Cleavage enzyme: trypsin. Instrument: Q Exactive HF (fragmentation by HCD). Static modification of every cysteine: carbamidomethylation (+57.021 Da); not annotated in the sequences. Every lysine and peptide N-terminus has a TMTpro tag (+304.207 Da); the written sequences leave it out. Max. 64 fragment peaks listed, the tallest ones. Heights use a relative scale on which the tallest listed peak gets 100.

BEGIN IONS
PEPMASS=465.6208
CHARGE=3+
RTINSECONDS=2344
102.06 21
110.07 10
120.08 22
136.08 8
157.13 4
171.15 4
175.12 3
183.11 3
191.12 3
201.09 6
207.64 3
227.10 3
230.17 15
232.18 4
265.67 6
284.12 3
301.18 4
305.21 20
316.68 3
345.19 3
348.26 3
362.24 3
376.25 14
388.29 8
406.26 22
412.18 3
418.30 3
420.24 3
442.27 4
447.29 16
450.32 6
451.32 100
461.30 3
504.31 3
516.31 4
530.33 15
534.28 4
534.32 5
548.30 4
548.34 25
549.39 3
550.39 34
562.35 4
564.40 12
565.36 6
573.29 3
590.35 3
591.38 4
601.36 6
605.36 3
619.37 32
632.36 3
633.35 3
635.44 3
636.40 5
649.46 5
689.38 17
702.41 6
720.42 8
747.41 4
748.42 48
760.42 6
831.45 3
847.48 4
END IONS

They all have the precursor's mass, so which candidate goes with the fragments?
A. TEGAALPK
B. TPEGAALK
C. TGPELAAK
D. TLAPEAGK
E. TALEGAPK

TPEGAALK, labeled B. In terms of matched b and y ions, the counts are 3 for A, 8 for B, 3 for C, 2 for D and 3 for E.

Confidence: 99%
What each peak is: 451.32 is y(1), 406.26 is b(1), 102.06 is imm(E), 305.21 is tag ion, 689.38 is b(4), 564.40 is y(2), 760.42 is b(5), 632.36 is b(3), 831.45 is b(6), 635.44 is y(3), 284.12 is PEG internal